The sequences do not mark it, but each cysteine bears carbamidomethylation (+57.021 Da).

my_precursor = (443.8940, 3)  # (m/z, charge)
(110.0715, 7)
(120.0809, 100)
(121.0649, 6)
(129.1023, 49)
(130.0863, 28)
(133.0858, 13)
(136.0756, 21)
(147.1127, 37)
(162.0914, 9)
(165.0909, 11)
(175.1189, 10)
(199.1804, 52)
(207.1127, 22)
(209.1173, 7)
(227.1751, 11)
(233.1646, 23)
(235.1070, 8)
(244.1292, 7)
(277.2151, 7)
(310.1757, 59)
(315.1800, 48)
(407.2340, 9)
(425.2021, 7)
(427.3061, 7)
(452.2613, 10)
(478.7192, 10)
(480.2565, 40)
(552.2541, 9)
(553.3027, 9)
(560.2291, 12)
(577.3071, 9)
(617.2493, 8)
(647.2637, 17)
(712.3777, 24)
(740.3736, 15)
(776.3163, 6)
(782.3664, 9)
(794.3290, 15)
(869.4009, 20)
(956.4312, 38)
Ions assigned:
imm F	120.0809
y1-H2O	129.1023
y1-NH3	130.0863
imm Y	136.0756
y1	147.1127
a2	199.1804
int. FS-CO	207.1127
b2	227.1751
int. FS	235.1070
int. DK	244.1292
y2	310.1757
y3	425.2021
y8++	478.7192
y9++	552.2541
y4	553.3027
y6	782.3664
y7	869.4009
y8	956.4312
Leading candidate: ILFSSNDKDYK - 99%
Modifications: none
Calculated monoisotopic mass: 1328.6612 Da
Bonds covered: 8 of 10
Precursor neutral mass: 1328.660 Da

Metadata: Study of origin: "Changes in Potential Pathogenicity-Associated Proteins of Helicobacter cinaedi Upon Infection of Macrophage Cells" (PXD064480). The biological material was derived from Helicobacter cinaedi CCUG 18818 = ATCC BAA-847. Conditions of this sample: strain: ATCC BAA-847. Enzyme used for proteolysis: trypsin. Acquisition instrument: Q Exactive HF.